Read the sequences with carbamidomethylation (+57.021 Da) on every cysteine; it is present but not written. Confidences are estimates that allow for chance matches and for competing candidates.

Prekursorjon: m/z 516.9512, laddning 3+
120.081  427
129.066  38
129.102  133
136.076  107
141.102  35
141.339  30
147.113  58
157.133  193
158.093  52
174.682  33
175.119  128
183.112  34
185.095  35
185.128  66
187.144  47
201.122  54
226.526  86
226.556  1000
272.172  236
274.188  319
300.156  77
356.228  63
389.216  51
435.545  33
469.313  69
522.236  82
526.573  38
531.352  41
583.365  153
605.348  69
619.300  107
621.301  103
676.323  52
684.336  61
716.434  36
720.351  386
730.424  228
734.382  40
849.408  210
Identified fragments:
175.12: y1
274.19: y2
389.22: y3
619.30: y5
720.35: y6
356.23: b4
469.31: b5
730.42: b7
158.09: y1-NH3
120.08: imm F
Peptide: KGVAINFVTTEDVR
Estimated confidence: 99%
Modified residues: none
Formula: C68H113N19O22
Theoretical neutral mass: 1547.8308 Da
Mass error: +0.7 ppm
Intensity explained: 36%
Cleavages seen: 8 of 13
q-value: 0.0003
Order not shown by the fragments: K1-A4, N6-F7, T10-E11

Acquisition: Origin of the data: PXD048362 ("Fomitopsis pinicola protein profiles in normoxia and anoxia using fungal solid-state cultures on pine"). Source species: Fomitopsis pinicola. Proteins were cut into peptides with trypsin. MS instrument: Orbitrap Exploris 480.